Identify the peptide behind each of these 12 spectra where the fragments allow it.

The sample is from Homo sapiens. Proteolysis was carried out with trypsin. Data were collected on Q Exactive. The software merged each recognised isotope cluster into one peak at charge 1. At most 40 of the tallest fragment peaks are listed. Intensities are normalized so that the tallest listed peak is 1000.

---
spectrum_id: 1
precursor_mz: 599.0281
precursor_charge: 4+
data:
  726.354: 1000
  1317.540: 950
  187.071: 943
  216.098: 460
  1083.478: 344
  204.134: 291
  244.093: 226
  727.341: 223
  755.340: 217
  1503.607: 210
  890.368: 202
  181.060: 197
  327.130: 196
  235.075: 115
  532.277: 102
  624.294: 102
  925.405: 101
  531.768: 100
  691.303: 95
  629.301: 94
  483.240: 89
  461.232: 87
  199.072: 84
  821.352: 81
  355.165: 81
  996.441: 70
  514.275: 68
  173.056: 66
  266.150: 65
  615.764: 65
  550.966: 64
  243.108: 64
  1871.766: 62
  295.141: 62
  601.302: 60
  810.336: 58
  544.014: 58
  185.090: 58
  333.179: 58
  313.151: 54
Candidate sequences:
- SQPSQPSDHHETPPAAPDRNPQ	0.90
Formula: C99H149N33O37
Theoretical neutral mass: 2392.0792 Da
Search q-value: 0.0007
Taxon: Homo sapiens
Order not shown by the fragments: S1-Q2, S4-E11, P14-A16, R19-Q22
Peak labels: 726.35 [y6+], 216.10 [b2+], 531.77 [y10++], 629.30 [y5+], 483.24 [y9++], 199.07 [b2-NH3+], 355.17 [y6-NH3++], 514.28 [y4+], 266.15 [int(PPA)], 615.76 [b11++], 295.14 [b3-H2O+], 313.15 [b3+]

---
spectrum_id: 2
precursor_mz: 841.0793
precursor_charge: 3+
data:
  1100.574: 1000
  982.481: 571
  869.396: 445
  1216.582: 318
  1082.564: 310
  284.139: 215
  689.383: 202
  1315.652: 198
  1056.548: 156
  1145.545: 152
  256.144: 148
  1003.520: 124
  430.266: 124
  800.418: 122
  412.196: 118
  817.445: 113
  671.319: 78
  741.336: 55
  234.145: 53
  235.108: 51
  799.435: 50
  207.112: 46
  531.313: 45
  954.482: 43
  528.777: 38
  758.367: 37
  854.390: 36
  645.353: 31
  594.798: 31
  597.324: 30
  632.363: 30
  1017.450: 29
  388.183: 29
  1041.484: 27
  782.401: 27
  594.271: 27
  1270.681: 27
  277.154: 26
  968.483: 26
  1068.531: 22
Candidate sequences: no reliable match

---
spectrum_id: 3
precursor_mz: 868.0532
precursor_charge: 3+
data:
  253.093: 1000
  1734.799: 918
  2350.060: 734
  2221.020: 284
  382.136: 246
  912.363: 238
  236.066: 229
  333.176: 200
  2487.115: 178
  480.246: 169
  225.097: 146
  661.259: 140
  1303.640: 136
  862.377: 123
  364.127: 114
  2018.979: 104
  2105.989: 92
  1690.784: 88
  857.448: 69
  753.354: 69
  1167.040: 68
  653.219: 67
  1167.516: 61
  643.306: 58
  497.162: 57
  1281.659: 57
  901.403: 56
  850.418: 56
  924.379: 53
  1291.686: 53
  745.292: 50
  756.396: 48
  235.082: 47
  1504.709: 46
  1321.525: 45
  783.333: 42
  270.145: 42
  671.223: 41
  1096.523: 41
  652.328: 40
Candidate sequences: no confident match

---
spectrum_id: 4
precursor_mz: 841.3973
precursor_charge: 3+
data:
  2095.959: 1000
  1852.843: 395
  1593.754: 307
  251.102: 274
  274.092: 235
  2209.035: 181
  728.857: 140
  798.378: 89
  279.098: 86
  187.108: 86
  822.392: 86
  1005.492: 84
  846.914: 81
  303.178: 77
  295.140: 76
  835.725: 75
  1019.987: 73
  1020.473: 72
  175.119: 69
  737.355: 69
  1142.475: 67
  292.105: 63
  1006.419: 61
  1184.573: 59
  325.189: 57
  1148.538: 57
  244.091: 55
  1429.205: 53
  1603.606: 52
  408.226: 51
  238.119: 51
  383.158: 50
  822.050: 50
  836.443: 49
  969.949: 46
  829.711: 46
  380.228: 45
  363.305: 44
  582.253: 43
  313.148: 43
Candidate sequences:
- GPGTLGWC[+57.0215]VHNESC[+57.0215]LPRPEQAR selected as M+1	0.90
Formula: C106H165N35O33S2
Theoretical neutral mass: 2520.1750 Da
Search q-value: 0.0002
Taxon: Homo sapiens
Order not shown by the fragments: G1-T4, G6-W7, N11-A21
Peak labels: 2095.96 [y17+], 1852.84 [y15+], 1593.75 [y13+], 2209.04 [y18+], 728.86 [y12++], 846.91 [y14++], 295.14 [b4-H2O+], 175.12 [y1+], 244.09 [int(NE)], 408.23 [b5-H2O+], 836.44 [y7-NH3+], 313.15 [b4+]

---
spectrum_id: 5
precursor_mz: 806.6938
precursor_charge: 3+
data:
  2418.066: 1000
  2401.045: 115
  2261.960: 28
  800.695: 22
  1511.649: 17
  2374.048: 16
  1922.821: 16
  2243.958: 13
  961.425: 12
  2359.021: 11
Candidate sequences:
- RPGGEPSPEGTTGQSYNQYSQR with a sodium ion in place of a proton (+21.982 Da) (unlocalised)	0.40
Peak labels: 2418.07 [parent+], 2261.96 [y21+], 800.70 [parent-H2O+++], 2243.96 [b21+], 961.43 [y17++]

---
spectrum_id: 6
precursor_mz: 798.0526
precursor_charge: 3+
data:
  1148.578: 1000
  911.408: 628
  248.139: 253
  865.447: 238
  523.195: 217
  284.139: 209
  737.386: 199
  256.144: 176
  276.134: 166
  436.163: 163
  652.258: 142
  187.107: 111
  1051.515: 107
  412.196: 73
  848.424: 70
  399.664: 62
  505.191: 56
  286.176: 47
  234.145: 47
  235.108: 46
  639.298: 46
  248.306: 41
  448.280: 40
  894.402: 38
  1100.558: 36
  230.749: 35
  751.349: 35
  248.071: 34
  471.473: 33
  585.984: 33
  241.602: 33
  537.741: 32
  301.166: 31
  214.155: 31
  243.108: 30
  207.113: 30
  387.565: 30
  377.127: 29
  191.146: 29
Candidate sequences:
- [+57.0215]-AFC[+57.0215]SFQIYAVPWQGTMTLSK	0.75
Peak labels: 1148.58 [y10+], 911.41 [b7+], 248.14 [a2+], 865.45 [y8+], 523.20 [b4+], 284.14 [int(PW)], 737.39 [y7+], 256.14 [int(PW-CO)], 276.13 [b2+], 436.16 [b3+], 652.26 [b5-H2O+], 1051.52 [y9+], 412.20 [int(PWQ)], 848.42 [y8-NH3+], 505.19 [b4-H2O+], 234.15 [y2+], 235.11 [int(SF)], 448.28 [y4+], 248.07 [int(C[+57.0215]S)], 207.11 [int(SF-CO)]

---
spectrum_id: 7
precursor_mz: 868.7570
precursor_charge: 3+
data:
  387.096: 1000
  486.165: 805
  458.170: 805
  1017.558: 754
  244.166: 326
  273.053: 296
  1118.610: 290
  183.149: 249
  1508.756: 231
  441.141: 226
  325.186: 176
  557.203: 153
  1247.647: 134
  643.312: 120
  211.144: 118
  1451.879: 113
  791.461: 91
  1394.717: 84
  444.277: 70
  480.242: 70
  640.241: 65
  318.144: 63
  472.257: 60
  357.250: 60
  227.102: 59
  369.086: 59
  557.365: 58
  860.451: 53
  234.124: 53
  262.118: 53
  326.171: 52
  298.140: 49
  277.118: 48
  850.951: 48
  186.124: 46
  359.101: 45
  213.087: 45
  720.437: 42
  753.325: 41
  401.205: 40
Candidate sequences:
- C[+39.9949]ENVATLDPINFETPEAYISLPK	0.75
Peak labels: 387.10 [b3+], 486.17 [b4+], 458.17 [a4+], 1017.56 [y9+], 244.17 [y2+], 273.05 [b2+], 1118.61 [y10+], 183.15 [int(PI-CO)], 1508.76 [y13+], 325.19 [int(PIN)], 557.20 [b5+], 1247.65 [y11+], 211.14 [int(PI)], 791.46 [y7+], 1394.72 [y12+], 444.28 [y4+], 640.24 [b6-H2O+], 472.26 [int(PINF)], 357.25 [y3+], 227.10 [int(PE)], 369.09 [b3-H2O+], 557.37 [y5+], 234.12 [int(NF-CO)], 262.12 [int(NF)], 326.17 [int(LDP)], 298.14 [int(PEA)], 277.12 [int(FE)], 850.95 [y15-H2O++], 359.10 [a3+], 213.09 [int(DP)], 720.44 [y6+], 753.33 [b7-H2O+], 401.21 [int(ATLD)]

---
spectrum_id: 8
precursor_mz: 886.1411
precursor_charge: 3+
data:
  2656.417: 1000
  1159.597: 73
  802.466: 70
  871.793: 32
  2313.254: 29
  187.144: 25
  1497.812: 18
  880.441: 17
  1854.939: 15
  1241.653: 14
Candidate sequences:
- TLEGPVPLEVIVIDQNDNRPIFR, carrying a sodium ion in place of a proton (+21.982 Da) at an undetermined site	0.40
Peak labels: 2656.42 [parent+], 1159.60 [y9+], 802.47 [y6+], 2313.25 [y20+], 187.14 [a2+], 1497.81 [b14+], 1854.94 [b17+], 1241.65 [b22++]

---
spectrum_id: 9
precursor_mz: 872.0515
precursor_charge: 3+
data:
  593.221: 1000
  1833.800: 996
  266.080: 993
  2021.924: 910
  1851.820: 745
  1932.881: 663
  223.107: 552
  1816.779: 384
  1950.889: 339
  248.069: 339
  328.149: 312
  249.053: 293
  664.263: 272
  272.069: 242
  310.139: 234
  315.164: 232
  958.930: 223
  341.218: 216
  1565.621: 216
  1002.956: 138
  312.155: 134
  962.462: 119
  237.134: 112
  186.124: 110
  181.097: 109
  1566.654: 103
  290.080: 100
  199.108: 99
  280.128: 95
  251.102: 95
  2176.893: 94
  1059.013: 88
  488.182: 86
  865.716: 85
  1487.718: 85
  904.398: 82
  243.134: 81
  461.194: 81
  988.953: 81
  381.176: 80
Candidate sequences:
- SYSC[+57.0215]QVTH[+57.0215]EGSTVEKTVAPTEC[+57.0215]S	0.15
- SYSC[+57.0215]QVTHEGSTVEK[+57.0215]TVAPTEC[+57.0215]S	0.10
- SYSC[+57.0215]QVTHE[+57.0215]GSTVEKTVAPTEC[+57.0215]S	0.05
- SYSC[+57.0215]QVTHEGSTVE[+57.0215]KTVAPTEC[+57.0215]S	0.05
The peaks do not settle the modification site.
Peak labels for the first candidate: 593.22 [y5+], 1833.80 [b16-H2O+], 266.08 [y2+], 2021.92 [b18+], 1851.82 [b16+], 1932.88 [b17-H2O+], 223.11 [a2+], 1950.89 [b17+], 248.07 [y2-H2O+], 328.15 [int(PTE)], 664.26 [y6+], 272.07 [int(EC[+57.0215]-H2O)], 310.14 [a3+], 1002.96 [b18-NH3++], 181.10 [int(PT-H2O)], 290.08 [int(EC[+57.0215])], 199.11 [int(PT)], 251.10 [b2+], 488.18 [int(PTEC[+57.0215])]

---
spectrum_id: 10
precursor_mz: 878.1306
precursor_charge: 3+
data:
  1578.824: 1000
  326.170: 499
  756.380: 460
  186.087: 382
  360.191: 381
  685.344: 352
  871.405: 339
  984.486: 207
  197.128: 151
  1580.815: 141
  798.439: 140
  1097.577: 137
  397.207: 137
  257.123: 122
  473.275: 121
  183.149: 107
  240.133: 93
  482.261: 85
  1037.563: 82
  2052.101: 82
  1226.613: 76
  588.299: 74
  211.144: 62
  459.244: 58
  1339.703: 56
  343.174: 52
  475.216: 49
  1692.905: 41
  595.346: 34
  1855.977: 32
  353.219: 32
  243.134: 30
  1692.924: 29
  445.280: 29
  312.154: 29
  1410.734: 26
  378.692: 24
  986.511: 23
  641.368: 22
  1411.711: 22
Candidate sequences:
- GQAPLDPVYLPAALELLDAPEHFR	0.99
Formula: C122H186N30O35
Theoretical neutral mass: 2631.3697 Da
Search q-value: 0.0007
Taxon: Homo sapiens
Order not shown by the fragments: G1-Q2, P4-L10, P11-A12, P20-E21, H22-R24
Peak labels: 1578.82 [y14+], 326.17 [int(PLD)], 756.38 [y6+], 186.09 [b2+], 360.19 [int(PVY)], 685.34 [y5+], 871.41 [y7+], 984.49 [y8+], 197.13 [int(PV)], 1097.58 [y9+], 397.21 [int(APLD)], 257.12 [b3+], 473.28 [int(PVYL)], 183.15 [int(PL-CO)], 240.13 [int(PAA)], 482.26 [int(PAALE)], 1226.61 [y10+], 211.14 [int(PL)], 459.24 [y3+], 1339.70 [y11+], 343.17 [y5++], 475.22 [int(DPVY)], 595.35 [int(PAALEL)], 353.22 [int(LPAA)], 243.13 [int(LE)], 312.15 [int(DPV)], 1410.73 [y12+], 378.69 [y6++], 641.37 [int(PVYLPA)]

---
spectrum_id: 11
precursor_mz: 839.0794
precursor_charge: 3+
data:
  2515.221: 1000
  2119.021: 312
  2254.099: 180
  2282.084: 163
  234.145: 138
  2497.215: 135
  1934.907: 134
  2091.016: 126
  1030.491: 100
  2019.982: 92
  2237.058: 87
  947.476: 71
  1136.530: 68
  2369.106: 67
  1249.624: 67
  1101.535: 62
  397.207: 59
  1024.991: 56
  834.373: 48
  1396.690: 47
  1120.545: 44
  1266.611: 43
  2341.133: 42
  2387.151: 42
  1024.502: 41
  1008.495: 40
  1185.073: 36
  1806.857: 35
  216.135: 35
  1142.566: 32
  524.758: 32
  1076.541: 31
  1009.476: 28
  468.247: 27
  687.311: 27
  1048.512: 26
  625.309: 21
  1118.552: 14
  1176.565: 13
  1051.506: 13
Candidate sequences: no peptide assigned

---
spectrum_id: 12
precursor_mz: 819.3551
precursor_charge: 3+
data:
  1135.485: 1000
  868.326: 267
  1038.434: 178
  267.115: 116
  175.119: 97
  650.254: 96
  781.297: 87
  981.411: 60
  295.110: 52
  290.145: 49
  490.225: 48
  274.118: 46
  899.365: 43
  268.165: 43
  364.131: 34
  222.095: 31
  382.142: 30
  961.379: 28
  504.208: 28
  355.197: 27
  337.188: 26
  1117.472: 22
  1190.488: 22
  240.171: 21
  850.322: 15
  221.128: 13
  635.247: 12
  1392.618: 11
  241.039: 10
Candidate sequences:
- MYSVN[+0.9840]GYTFGSLPGLSMC[+57.0215]AEDR	0.90
Formula: C105H158N26O36S3
Theoretical neutral mass: 2455.0494 Da
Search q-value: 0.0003
Taxon: Homo sapiens
Order not shown by the fragments: M1-Y2, V4-F9, G10-L12, A19-E20
Peak labels: 1135.49 [y10+], 868.33 [y7+], 1038.43 [y9+], 267.12 [a2+], 175.12 [y1+], 650.25 [y5+], 781.30 [y6+], 981.41 [y8+], 295.11 [b2+], 290.15 [y2+], 490.23 [y4+], 899.37 [b8-H2O+], 268.17 [int(LPG)], 364.13 [b3-H2O+], 382.14 [b3+], 355.20 [int(GSLP)], 1117.47 [y10-H2O+], 1190.49 [b11-H2O+], 850.32 [y7-H2O+], 635.25 [b6-H2O+], 1392.62 [y13+]